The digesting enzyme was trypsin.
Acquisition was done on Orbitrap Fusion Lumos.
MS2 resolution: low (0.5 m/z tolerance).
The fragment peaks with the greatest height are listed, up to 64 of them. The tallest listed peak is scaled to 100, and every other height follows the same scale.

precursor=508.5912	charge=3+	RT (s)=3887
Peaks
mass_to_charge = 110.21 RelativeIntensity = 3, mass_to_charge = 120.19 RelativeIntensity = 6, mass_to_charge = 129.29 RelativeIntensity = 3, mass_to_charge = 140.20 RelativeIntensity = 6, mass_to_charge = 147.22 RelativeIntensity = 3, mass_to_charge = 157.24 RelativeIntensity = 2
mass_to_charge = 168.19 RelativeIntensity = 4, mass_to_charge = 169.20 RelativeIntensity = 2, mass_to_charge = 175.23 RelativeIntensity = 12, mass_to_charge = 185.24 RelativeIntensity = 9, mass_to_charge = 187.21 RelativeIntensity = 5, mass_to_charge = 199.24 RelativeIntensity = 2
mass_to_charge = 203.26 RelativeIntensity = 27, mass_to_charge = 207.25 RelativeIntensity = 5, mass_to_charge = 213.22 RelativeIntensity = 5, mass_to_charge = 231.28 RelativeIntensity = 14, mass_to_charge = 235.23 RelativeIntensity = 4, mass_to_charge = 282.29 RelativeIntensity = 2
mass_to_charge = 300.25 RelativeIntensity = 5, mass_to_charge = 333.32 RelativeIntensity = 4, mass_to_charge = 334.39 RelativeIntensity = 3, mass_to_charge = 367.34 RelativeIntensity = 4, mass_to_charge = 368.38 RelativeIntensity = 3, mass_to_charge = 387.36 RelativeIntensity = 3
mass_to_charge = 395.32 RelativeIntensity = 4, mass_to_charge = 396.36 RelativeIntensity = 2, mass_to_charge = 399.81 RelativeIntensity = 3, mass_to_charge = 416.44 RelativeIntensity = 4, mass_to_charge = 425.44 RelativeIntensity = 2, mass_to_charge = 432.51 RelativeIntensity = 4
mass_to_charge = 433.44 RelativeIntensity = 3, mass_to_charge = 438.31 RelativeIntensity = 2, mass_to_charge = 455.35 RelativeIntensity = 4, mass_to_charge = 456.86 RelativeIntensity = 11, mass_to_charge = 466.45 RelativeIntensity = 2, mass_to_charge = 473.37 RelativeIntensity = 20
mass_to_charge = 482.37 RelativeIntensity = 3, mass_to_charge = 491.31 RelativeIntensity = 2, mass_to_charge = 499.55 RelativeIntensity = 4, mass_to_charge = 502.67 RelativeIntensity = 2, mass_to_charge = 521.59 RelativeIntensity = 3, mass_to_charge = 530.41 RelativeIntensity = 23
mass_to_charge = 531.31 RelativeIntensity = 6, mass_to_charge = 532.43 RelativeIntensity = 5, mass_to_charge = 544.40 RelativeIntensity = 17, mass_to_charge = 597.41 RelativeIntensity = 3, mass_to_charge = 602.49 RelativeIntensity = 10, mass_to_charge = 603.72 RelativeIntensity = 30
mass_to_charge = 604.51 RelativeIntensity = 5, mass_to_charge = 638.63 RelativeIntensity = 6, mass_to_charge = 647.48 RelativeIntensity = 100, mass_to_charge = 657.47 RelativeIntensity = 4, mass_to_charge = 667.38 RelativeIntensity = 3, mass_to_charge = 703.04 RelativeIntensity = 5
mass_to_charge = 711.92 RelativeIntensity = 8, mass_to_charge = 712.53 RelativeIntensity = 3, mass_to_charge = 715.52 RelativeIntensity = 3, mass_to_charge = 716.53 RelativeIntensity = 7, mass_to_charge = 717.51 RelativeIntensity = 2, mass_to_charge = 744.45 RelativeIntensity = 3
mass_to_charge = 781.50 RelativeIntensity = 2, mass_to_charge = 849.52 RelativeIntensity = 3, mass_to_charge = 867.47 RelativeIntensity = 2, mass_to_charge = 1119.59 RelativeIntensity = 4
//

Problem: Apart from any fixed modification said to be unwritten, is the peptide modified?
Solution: No reportable modification.

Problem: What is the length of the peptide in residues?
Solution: It has 13 residues.

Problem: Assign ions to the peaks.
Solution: 175.23 y1 +R, 387.36 y3 +PD, 456.86 y8²⁺, 530.41 y9²⁺ +F, 603.72 y10²⁺ +F, 647.48 y11²⁺ +S, 711.92 y12²⁺ +E, 231.28 b2 +TE, 491.31 b9²⁺, 1119.59 b10-H2O, 203.26 a2, 120.19 imm(F)

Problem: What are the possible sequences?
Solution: TESFFNALARPDR
Match probability: 0.99

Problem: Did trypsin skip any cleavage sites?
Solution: None present.

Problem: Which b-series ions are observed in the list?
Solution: b2 and b9.